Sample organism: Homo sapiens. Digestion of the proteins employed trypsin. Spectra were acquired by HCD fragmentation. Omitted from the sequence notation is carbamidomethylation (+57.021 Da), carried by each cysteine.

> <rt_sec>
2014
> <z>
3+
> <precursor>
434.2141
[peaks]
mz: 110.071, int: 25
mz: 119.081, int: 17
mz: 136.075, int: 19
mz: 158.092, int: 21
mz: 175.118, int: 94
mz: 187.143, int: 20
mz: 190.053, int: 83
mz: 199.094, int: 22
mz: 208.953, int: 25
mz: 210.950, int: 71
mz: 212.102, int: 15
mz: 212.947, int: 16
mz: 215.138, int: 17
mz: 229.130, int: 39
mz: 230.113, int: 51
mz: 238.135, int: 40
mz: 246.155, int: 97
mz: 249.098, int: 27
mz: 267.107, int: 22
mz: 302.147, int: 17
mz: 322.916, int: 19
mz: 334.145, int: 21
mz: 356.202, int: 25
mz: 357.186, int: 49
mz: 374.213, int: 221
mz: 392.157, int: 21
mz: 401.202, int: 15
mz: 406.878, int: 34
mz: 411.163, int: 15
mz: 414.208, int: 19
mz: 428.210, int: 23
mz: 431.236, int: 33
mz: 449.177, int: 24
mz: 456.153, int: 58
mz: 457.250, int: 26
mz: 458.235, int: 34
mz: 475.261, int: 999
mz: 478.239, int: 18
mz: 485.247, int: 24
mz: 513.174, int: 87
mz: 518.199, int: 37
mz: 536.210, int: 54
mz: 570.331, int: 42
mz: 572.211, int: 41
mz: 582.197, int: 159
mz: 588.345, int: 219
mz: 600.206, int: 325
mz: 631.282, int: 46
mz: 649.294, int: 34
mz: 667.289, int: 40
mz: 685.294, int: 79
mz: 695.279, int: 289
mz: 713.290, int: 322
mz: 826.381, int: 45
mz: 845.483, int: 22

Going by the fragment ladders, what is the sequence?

The precursor's neutral mass is 1299.620 Da, given m/z 434.2141 and charge 3+.

The y ions, taken from the C-terminus, build up from water plus a proton (19.018):
y1 175.118: +156.100 = R
y2 246.155: +71.037 = A
y3 374.213: +128.058 = Q
y4 475.261: +101.048 = T
y5 588.345: +113.084 = L/I
y? 845.483: +257.138 = possibly E + K, or R + T (order not shown)
Step from the last y ion to MH+: 455.14 = a stretch of undetermined residues

b ladder as read from the N-terminus, with a proton (1.007) as the base:
b1 190.053: +189.046 = M(+15.99) with the terminal +42.01
b3 456.153: +266.100 = possibly E + H (order not shown)
b4 513.174: +57.021 = G
b5 600.206: +87.032 = S
b6 713.290: +113.084 = L/I
b7 826.381: +113.091 = L/I

These steps get as far as [Acetyl]-M[Oxidation]{266.100}GSLLTQAR, leaving the gaps open. Leu and Ile weigh the same, so both are written L.

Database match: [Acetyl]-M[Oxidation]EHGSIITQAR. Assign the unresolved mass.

266.100: EH, 266.102 by calculation
Calculated mass 1299.624 Da; observed 1299.620 Da.

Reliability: firm, 99%
Fragment assignments: y1 at 175.118, y2 at 246.155, y3 at 374.213, y4 at 475.261, y4(2+) at 238.135, y5 at 588.345, y8 at 845.483, b1 at 190.053, b3 at 456.153, b4 at 513.174, b5 at 600.206, b6 at 713.290, b7 at 826.381, y1-NH3 at 158.092, y2-NH3 at 229.130, y3-H2O at 356.202, y3-NH3 at 357.186, y4-H2O at 457.250, y4-NH3 at 458.235, y5-H2O at 570.331, b3-CH4SO at 392.157, b4-CH4SO at 449.177, b5-CH4SO at 536.210, b5-H2O at 582.197, b6-CH4SO at 649.294, b6-H2O at 695.279, a5 at 572.211, a6 at 685.294, parent-H2O(3+) at 428.210, internal-IT-CO at 187.143, internal-TQ-H2O at 212.102, internal-IT at 215.138, internal-TQ at 230.113, internal-EH-H2O at 249.098, internal-EH at 267.107, internal-EHGS at 411.163, immonium H at 110.071